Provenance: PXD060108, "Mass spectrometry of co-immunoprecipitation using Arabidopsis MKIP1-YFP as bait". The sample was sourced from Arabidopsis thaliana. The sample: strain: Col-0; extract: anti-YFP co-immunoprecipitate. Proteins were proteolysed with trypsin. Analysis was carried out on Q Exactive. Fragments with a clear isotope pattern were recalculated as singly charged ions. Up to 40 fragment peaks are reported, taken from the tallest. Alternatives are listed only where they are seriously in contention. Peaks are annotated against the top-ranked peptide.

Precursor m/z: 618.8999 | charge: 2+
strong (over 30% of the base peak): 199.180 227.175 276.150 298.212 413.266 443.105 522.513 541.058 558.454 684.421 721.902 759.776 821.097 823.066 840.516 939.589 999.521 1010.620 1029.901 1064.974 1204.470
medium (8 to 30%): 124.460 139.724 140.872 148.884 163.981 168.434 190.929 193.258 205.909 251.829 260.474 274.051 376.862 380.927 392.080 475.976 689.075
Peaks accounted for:
  684.42 y6
  840.52 y8 +GV
  939.59 y9 +V
  1010.62 y10 +A
  227.18 b2 +LI
  298.21 b3 +A
  199.18 a2
First choice: LIAVGVVDILPK
Confidence: 0.90
Precursor mass error: -0.1 ppm
Intensity explained: 28%
Cleavages seen: 4 of 11
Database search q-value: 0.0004
Precursor neutral mass: 1235.785 Da